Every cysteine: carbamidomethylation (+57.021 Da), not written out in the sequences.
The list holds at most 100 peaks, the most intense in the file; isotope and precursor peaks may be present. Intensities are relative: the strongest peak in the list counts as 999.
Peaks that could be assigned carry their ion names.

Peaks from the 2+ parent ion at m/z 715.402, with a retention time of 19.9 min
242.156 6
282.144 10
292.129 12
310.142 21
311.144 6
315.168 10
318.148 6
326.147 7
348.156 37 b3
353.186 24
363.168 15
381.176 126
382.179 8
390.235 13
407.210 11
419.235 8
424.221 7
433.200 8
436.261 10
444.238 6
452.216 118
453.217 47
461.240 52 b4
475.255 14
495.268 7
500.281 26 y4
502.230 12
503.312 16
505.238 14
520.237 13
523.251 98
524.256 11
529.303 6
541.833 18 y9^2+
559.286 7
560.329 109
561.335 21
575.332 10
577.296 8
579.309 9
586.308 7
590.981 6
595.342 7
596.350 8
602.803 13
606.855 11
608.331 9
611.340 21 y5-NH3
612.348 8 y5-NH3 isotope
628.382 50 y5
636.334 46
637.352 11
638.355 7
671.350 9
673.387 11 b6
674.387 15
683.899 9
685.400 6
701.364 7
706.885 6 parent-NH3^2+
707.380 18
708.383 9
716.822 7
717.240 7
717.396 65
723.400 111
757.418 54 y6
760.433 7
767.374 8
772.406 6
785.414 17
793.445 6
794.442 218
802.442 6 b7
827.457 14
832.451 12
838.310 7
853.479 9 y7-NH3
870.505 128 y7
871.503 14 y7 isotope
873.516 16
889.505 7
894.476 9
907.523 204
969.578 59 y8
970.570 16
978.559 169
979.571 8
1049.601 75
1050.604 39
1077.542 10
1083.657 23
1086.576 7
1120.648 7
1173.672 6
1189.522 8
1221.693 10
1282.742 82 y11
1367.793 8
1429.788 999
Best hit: FAELVLEKPLDR (99%)
Modified residues: none | Monoisotopic mass: 1428.7977 Da | Intensity explained: 16% | Bonds covered: 7 of 11 | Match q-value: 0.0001 | Source protein: MKIAA1400 protein (Pcdh10, Q80TE2) | Location: 238-249 | Measured neutral mass: 1428.789 Da | Residues the ladder does not order: A2-E3, P9-R12

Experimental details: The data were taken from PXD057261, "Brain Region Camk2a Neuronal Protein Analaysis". The biological material was derived from Mus musculus. Conditions of this sample: extract: BONCAT-labelled protein enrichment (DBCO beads). The sample was digested using trypsin. Tandem mass spectra were obtained on timsTOF Pro.